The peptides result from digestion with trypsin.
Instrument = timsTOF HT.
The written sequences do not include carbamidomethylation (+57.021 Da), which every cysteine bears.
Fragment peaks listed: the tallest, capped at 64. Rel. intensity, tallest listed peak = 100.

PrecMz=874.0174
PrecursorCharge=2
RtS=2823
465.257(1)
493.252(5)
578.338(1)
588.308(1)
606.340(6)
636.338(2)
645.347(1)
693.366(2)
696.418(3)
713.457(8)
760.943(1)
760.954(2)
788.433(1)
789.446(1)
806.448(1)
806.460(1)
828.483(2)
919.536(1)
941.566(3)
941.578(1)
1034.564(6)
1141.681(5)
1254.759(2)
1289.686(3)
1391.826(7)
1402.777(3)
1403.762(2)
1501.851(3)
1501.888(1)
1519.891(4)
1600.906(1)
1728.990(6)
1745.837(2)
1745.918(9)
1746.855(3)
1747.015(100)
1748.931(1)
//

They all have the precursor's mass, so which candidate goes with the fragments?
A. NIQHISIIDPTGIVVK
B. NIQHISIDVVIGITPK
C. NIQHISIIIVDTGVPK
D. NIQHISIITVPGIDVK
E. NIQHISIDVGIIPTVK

A, that is, NIQHISIIDPTGIVVK.

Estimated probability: 0.90
Not ruled out: NIQHLSIIDPTGIVVK (0.05)
Fragment assignments, taking the likeliest candidate:
- 713.457: y7
- 828.483: y8
- 941.566: y9
- 1141.681: y11
- 1254.759: y12
- 1391.826: y13
- 696.418: y13(2+)
- 1519.891: y14
- 493.252: b4
- 606.340: b5
- 693.366: b6
- 806.448: b7
- 919.536: b8
- 1034.564: b9
- 1289.686: b12
- 645.347: b12(2+)
- 1402.777: b13
- 1501.851: b14
- 1600.906: b15
- 1501.888: y14-H2O
- 636.338: b12-H2O(2+)
- 465.257: a4
- 578.338: a5
- 1747.015: precursor